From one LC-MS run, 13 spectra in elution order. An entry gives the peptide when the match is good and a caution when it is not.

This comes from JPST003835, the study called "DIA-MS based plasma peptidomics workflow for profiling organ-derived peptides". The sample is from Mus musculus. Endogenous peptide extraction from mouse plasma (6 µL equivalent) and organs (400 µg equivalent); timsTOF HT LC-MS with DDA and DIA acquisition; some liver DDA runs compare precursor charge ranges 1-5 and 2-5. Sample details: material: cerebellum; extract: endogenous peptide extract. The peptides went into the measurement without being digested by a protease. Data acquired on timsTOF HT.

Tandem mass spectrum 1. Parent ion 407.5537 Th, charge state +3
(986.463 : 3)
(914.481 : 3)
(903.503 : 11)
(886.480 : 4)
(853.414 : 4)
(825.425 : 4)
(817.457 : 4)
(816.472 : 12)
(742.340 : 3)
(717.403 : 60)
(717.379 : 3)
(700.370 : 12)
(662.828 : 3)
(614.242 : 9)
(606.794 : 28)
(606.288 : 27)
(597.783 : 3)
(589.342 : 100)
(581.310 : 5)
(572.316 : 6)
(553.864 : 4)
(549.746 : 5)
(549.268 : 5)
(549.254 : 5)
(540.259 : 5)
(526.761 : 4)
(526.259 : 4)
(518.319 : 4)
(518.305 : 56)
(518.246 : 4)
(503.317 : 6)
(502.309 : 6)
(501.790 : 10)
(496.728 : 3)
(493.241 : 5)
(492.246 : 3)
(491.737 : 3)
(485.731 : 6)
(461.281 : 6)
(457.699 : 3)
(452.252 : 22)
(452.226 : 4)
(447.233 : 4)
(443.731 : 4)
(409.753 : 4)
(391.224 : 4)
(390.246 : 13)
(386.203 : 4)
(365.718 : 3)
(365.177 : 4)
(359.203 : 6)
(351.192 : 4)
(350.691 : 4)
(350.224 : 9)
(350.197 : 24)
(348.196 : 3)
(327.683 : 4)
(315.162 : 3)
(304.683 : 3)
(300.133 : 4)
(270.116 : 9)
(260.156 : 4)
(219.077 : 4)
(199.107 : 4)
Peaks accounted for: 390.246 y3; 461.281 y4; 518.305 y5; 589.342 y6; 717.403 y7; 359.203 y7^2+; 816.472 y8; 903.503 y9; 452.252 y9^2+; 501.790 y10^2+; 219.077 b2; 572.316 y6-NH3; 700.370 y7-NH3; 350.197 y7-H2O^2+; 350.691 y7-NH3^2+; 886.480 y9-NH3; 300.133 b3-H2O; 386.203 SVQA internal
Proposed peptides:
* SMVSVQAGAKRS (confidence 0.99)
Mods: none
Precursor error: +4.1 ppm
Matched intensity: 59%
Source protein: ATP-dependent translocase ABCB1 (Abcb1a, P21447)
Residues: 1265-1276

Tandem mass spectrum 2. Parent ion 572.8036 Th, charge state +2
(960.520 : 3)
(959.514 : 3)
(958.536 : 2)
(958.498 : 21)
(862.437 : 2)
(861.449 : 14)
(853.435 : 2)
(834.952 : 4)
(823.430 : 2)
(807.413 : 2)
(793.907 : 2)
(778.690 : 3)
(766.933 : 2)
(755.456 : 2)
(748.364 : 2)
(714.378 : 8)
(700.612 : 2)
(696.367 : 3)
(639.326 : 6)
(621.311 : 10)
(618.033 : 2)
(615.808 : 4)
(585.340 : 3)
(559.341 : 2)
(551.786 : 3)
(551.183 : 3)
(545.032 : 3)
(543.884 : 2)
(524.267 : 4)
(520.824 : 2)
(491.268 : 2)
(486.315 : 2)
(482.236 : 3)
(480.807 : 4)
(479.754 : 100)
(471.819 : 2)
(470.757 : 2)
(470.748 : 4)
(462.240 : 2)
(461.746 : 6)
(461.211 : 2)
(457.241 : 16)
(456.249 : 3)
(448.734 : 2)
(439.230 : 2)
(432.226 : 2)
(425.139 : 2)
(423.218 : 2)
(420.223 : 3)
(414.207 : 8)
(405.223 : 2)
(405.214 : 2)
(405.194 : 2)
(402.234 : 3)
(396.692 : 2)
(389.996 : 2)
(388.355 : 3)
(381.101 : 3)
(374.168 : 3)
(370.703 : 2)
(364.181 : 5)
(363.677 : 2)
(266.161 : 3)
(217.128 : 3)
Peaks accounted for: 457.241 y4; 585.340 y5; 714.378 y6; 861.449 y7; 958.498 y8; 479.754 y8^2+; 439.230 y4-H2O; 696.367 y6-H2O; 470.748 y8-H2O^2+; 807.413 b7-H2O; 266.161 KH internal; 405.214 FEK internal; 482.236 EKHS internal; 639.326 PFEKH internal
Proposed peptides:
* SVPFEKHSTL (confidence 0.90)
Mods: none
Precursor error: +0.2 ppm
Matched intensity: 57%

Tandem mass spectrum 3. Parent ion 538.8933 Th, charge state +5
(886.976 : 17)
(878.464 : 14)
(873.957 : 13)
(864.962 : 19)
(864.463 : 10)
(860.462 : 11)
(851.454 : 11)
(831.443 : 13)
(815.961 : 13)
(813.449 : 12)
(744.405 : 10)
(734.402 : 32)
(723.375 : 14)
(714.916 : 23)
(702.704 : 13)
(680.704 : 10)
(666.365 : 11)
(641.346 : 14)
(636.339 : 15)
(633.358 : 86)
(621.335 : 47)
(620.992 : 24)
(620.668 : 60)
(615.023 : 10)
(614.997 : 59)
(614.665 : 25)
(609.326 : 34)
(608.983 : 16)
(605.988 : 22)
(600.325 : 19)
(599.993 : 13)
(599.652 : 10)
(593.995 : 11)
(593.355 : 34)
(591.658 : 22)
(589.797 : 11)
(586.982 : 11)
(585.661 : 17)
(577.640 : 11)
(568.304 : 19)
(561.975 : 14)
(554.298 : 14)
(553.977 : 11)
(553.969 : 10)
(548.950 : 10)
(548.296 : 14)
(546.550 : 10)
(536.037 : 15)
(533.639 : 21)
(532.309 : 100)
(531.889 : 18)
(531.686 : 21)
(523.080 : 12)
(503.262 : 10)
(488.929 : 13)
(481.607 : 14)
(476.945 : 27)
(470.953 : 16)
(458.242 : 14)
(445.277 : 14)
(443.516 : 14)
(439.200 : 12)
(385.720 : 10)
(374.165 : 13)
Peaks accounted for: 445.277 y4; 532.309 y5; 633.358 y6; 734.402 y7; 593.355 b9^2+; 714.916 b11^2+; 476.945 b11^3+; 886.976 b14^2+; 591.658 b14^3+; 620.668 b15^3+; 813.449 y8-H2O; 878.464 b14-NH3^2+; 374.165 TSAN internal
Proposed peptides:
* LSFRKLFRHKDTENSPTTSANLK (confidence 0.90)
Mods: none
Precursor error: +0.0 ppm
Matched intensity: 36%
Source protein: Breast carcinoma-amplified sequence 1 homolog (Bcas1, Q80YN3)
Residues: 346-368

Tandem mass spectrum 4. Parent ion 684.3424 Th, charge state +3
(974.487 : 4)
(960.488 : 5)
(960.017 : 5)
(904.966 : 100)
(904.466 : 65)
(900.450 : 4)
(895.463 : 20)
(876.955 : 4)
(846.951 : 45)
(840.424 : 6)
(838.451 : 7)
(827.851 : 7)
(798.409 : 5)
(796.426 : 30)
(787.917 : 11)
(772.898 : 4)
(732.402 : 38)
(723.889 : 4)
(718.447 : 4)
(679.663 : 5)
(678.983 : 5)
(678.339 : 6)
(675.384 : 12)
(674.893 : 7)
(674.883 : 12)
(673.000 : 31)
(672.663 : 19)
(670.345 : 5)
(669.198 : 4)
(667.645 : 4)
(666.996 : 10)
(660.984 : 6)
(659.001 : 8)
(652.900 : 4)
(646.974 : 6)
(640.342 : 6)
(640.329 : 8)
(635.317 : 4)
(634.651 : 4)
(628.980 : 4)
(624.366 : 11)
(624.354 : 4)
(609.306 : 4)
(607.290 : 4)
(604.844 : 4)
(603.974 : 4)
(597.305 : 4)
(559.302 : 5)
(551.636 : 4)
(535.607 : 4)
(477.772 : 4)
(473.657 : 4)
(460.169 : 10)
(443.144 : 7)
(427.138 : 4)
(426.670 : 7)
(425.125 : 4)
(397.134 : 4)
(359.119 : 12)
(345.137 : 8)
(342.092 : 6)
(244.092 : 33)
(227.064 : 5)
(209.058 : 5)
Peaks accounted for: 624.366 y11^2+; 674.883 y12^2+; 732.402 y13^2+; 796.426 y14^2+; 846.951 y15^2+; 904.466 y16^2+; 244.092 b2; 359.119 b3; 460.169 b4; 723.889 y13-NH3^2+; 787.917 y14-NH3^2+; 895.463 y16-H2O^2+; 227.064 b2-NH3; 342.092 b3-NH3; 443.144 b4-NH3; 678.339 precursor-H2O^3+; 345.137 QDT internal; 675.384 y12^2+ M+1; 904.966 y16^2+ M+1
Proposed peptides:
* DQDTQDTTATEKGLRMLK (confidence 0.90)
Mods: none
Precursor error: +2.6 ppm
Matched intensity: 62%
Source protein: Neurocan core protein (Ncan, P55066)
Residues: 23-40

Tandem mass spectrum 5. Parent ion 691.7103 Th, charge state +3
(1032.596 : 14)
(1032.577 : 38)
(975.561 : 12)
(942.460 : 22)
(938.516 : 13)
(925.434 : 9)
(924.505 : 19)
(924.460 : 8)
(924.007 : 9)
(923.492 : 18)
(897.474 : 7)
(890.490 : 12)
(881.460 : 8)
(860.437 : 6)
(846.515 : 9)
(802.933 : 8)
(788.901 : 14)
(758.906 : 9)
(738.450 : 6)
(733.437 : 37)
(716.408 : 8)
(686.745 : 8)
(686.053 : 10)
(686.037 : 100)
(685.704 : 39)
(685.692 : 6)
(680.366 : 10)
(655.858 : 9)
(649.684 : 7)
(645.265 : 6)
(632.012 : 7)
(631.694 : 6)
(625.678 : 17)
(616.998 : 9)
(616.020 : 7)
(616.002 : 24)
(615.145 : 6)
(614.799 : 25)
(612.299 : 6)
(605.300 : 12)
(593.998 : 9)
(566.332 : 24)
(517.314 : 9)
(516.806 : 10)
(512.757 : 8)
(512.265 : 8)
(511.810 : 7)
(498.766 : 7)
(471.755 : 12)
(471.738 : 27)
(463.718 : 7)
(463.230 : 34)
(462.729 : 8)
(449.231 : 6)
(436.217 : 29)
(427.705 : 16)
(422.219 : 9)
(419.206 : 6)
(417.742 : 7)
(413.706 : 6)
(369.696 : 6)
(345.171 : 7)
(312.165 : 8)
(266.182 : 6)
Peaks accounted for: 733.437 y6; 846.515 y7; 975.561 y8; 1032.577 y9; 566.332 y10^2+; 758.906 y14^2+; 923.492 y18^2+; 436.217 b9^2+; 942.460 b10; 471.738 b10^2+; 716.408 y6-NH3; 427.705 b9-NH3^2+; 924.460 b10-H2O; 925.434 b10-NH3; 462.729 b10-H2O^2+; 463.230 b10-NH3^2+; 512.265 b11-H2O^2+; 512.757 b11-NH3^2+; 605.300 b13-H2O^2+; 788.901 b16-NH3^2+; 881.460 b18-NH3^2+; 685.704 precursor-H2O^3+; 686.037 precursor-NH3^3+
Proposed peptides:
* QVKGGSQGEAVGELPRGKLY (confidence 0.90)
Mods: none
Precursor error: +3.7 ppm
Matched intensity: 57%
Source protein: 2',3'-cyclic-nucleotide 3'-phosphodiesterase (Cnp, P16330)
Residues: 353-372

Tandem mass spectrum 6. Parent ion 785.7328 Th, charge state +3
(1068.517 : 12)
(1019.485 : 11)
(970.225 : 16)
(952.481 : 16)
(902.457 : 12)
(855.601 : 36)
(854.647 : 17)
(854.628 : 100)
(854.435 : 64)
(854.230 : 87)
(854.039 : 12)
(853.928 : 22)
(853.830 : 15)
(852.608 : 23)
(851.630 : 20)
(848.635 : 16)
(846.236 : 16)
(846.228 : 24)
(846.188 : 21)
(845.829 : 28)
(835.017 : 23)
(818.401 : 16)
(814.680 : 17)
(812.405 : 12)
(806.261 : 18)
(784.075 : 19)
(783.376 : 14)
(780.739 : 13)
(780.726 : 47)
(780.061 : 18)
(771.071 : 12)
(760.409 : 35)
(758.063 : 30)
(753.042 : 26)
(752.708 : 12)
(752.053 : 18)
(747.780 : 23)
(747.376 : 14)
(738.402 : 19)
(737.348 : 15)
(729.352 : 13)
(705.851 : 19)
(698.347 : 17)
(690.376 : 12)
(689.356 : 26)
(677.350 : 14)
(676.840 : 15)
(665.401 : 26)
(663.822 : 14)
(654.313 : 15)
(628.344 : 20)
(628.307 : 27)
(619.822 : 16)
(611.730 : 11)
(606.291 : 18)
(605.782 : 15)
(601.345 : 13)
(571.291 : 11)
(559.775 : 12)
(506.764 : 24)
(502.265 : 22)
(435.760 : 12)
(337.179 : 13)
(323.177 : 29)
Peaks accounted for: 689.356 y5; 818.401 y6; 502.265 y8^2+; 559.775 y9^2+; 628.307 y10^2+; 663.822 y11^2+; 729.352 y12^2+; 752.053 y19^3+; 676.840 b12^2+; 902.457 b16^2+; 506.764 b9-NH3^2+; 780.061 precursor-NH3^3+
Proposed peptides:
* TSNRNVILMAHDGKEHRFMV (confidence 0.90)
Mods: none
Precursor error: +1.3 ppm
Matched intensity: 16%
Source protein: WD repeat-containing protein 7 (Wdr7, Q920I9)
Residues: 1470-1489

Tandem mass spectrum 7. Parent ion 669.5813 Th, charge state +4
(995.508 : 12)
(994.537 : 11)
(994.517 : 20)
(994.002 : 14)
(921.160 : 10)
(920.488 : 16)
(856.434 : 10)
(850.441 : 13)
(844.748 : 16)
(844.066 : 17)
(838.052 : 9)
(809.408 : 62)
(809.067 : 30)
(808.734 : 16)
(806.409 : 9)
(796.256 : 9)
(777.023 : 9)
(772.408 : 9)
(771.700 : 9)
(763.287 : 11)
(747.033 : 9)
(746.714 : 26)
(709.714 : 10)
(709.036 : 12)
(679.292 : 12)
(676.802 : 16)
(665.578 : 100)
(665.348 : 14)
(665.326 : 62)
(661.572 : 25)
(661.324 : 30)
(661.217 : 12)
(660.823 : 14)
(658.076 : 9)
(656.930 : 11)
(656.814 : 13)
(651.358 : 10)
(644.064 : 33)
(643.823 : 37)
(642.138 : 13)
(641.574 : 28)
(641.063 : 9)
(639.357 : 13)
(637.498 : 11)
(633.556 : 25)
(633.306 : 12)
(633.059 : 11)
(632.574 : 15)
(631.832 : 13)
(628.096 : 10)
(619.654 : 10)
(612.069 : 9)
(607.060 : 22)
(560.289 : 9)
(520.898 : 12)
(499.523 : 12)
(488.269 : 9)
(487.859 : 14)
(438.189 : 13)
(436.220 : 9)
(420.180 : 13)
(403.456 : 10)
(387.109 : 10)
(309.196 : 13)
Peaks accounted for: 309.196 y5^2+; 488.269 y8^2+; 920.488 y17^2+; 994.002 y18^2+; 746.714 y20^3+; 808.734 y21^3+; 438.189 b3; 777.023 b20^3+; 651.358 y12-H2O^2+; 420.180 b3-H2O; 665.326 precursor-NH3^4+; 665.578 precursor-NH3^4+ M+1; 809.067 y21^3+ M+1; 809.408 y21^3+ M+2
Proposed peptides:
* NHWNHFGSGYRGSSLNIMRNLSK (confidence 0.90)
Mods: none
Precursor error: +1.0 ppm
Matched intensity: 36%
Source protein: Ketosamine-3-kinase (Fn3krp, Q8K274)
Residues: 287-309

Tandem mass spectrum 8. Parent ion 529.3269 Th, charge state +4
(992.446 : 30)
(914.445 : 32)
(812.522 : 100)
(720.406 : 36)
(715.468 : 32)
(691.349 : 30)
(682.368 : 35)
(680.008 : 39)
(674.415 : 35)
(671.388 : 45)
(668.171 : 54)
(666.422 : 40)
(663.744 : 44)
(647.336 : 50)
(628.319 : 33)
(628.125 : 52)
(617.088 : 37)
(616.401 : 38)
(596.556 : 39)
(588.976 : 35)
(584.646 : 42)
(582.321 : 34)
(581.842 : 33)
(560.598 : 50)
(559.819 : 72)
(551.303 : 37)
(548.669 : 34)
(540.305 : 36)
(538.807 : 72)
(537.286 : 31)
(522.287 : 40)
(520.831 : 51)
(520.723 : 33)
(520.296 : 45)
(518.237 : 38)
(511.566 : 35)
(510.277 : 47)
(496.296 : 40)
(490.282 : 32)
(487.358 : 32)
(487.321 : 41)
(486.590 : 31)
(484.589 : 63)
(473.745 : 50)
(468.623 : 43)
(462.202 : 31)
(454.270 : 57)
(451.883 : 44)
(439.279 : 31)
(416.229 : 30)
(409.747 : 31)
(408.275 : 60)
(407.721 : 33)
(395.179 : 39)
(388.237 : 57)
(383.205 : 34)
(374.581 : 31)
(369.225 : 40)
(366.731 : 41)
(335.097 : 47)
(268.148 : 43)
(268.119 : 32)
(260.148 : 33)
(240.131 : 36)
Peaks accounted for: 487.358 y4; 616.401 y5; 715.468 y6; 812.522 y7; 511.566 y18^4+
Proposed peptides:
* AAFKKMGVDKIIPVEKLVK (confidence 0.90)
Mods: none
Precursor error: +4.2 ppm
Matched intensity: 9%
Source protein: Microtubule-associated protein RP/EB family member 3 (Mapre3, Q6PER3)
Residues: 80-98

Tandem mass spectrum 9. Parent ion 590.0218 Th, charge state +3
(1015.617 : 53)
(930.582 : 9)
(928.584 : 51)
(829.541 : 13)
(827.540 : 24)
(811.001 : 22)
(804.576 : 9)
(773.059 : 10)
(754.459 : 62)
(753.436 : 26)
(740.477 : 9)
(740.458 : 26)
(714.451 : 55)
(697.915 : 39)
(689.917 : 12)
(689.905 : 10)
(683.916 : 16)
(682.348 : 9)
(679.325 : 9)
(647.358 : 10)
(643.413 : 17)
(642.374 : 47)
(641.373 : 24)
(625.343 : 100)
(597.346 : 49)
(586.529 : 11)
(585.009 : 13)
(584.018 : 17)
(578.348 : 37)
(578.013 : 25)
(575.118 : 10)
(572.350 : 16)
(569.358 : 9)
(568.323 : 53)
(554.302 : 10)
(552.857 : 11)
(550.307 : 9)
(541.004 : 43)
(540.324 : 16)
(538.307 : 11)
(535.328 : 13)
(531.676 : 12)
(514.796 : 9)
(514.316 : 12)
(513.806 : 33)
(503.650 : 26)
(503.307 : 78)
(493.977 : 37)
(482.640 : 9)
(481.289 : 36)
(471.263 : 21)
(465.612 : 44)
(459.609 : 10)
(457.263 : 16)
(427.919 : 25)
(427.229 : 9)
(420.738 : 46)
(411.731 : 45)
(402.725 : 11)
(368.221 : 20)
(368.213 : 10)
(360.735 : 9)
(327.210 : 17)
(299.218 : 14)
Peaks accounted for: 643.413 y5; 714.451 y6; 827.540 y7; 928.584 y8; 1015.617 y9; 327.210 b3; 481.289 b5; 568.323 b6; 625.343 b7; 753.436 b8; 420.738 b9^2+; 471.263 b10^2+; 641.373 b13^2+; 697.915 b14^2+; 754.459 b15^2+; 811.001 b16^2+; 550.307 b6-H2O; 368.213 b8-H2O^2+; 411.731 b9-H2O^2+; 299.218 a3; 540.324 a6; 597.346 a7; 584.018 precursor-H2O^3+; 427.229 PGSGK internal
Proposed peptides:
* RGLPGSGKSTLARLILE (confidence 0.99)
Mods: none
Precursor error: +3.9 ppm
Matched intensity: 52%
Source protein: 2',3'-cyclic-nucleotide 3'-phosphodiesterase (Cnp, P16330)
Residues: 56-72

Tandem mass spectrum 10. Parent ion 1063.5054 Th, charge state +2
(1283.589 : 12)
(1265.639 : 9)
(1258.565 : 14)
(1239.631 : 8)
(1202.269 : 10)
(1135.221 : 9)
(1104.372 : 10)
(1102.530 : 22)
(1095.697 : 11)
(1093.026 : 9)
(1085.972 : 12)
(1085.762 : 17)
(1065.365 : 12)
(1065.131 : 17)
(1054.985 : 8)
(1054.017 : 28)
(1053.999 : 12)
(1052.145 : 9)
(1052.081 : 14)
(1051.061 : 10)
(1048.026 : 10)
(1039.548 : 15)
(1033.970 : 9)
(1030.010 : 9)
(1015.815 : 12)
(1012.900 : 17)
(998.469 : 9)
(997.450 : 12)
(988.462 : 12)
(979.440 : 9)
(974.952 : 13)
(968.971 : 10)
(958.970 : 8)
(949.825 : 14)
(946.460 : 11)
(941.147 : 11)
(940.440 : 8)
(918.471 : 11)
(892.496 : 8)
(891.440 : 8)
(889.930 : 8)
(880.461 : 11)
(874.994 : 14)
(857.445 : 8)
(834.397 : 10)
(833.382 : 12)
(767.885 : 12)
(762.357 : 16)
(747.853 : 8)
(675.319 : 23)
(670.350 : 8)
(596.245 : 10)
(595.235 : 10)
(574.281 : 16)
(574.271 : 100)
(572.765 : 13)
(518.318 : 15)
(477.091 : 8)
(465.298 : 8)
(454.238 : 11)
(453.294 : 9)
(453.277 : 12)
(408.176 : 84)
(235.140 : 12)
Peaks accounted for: -
Proposed peptides: unknown

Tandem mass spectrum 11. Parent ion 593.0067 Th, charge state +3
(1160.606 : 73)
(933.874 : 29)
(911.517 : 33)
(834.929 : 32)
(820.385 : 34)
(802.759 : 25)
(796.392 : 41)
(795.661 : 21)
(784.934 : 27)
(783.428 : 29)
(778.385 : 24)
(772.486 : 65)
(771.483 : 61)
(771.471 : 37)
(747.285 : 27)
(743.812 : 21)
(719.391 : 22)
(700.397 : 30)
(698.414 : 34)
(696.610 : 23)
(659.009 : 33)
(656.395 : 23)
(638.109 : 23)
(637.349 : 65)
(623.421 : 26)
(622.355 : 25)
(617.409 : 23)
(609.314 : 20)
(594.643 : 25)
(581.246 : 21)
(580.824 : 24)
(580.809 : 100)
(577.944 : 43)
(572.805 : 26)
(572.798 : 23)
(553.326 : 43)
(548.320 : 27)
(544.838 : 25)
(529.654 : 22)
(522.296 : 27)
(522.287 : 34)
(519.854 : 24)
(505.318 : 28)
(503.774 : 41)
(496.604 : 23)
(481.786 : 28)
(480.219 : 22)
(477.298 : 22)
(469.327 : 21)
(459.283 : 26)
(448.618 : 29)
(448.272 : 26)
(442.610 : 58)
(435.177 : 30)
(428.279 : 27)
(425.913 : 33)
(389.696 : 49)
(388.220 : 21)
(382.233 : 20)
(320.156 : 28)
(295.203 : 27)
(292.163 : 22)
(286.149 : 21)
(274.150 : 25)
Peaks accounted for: 553.326 y4; 796.392 y6; 503.774 y8^2+; 1160.606 y10; 580.809 y10^2+; 637.349 y11^2+; 522.287 y13^3+; 617.409 b5; 771.471 b7; 778.385 y6-H2O; 389.696 y6-H2O^2+
Proposed peptides:
* VIKYLPGPLQDMFKK (confidence 0.45)
* VLKYLPGPLQDMFKK (confidence 0.45)
The I/L forms fit the peaks equally well.

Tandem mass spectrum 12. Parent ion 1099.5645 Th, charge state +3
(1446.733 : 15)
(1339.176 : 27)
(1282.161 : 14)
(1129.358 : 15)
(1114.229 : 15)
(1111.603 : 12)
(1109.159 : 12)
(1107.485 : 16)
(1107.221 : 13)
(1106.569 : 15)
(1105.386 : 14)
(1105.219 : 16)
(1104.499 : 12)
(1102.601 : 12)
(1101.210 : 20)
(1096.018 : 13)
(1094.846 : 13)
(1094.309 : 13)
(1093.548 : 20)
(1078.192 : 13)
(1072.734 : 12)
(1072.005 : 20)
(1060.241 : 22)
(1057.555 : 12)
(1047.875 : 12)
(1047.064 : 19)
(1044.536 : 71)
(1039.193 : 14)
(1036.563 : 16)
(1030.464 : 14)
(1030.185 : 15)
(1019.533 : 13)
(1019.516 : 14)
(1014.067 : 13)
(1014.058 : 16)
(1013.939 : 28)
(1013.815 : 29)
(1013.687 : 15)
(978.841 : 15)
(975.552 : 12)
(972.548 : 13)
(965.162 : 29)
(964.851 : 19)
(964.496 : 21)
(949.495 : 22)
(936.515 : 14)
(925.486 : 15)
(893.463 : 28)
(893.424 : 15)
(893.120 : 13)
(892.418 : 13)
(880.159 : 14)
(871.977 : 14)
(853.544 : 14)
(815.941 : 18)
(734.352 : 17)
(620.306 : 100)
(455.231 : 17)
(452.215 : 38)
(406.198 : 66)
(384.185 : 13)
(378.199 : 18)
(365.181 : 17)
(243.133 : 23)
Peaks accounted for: -
Proposed peptides: unassigned

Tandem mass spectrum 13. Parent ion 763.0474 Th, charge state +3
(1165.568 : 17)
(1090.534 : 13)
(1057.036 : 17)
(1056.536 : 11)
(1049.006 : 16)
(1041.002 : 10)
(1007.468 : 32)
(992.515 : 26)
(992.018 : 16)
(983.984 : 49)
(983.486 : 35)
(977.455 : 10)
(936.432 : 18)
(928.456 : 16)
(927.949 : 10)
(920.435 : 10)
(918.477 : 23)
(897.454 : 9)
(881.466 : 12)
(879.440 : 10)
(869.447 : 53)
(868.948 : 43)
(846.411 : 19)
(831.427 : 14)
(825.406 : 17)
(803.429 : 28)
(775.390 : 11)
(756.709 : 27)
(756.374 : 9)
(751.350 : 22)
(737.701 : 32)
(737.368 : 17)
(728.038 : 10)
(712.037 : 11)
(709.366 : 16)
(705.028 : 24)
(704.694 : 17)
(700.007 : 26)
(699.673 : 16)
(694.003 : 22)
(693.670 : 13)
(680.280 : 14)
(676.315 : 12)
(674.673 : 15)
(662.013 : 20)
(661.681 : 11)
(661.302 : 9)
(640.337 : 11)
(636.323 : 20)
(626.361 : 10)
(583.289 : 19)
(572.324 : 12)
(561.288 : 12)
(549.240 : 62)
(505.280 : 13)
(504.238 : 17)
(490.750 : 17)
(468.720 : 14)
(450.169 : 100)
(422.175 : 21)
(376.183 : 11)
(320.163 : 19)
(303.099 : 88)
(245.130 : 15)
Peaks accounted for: 320.163 y3; 505.280 y5; 636.323 y6; 751.350 y7; 376.183 y7^2+; 879.440 y8; 490.750 y9^2+; 1165.568 y12; 583.289 y12^2+; 803.429 y16^2+; 868.948 y17^2+; 918.477 y18^2+; 992.018 y19^2+; 661.681 y19^3+; 920.435 b17^2+; 1090.534 y11-H2O; 1041.002 b19-H2O^2+; 662.013 y19^3+ M+1; 869.447 y17^2+ M+1; 992.515 y19^2+ M+1
Proposed peptides:
* (+42.01)-M(+15.99)DFVMKQALGGATKDMGKMLG (confidence 0.85)
Mods: acetylation on the N-terminus and oxidation on M1
Precursor error: +14.1 ppm
Matched intensity: 30%
Source protein: Complexin-2 (Cplx2, P84086)
Residues: 1-21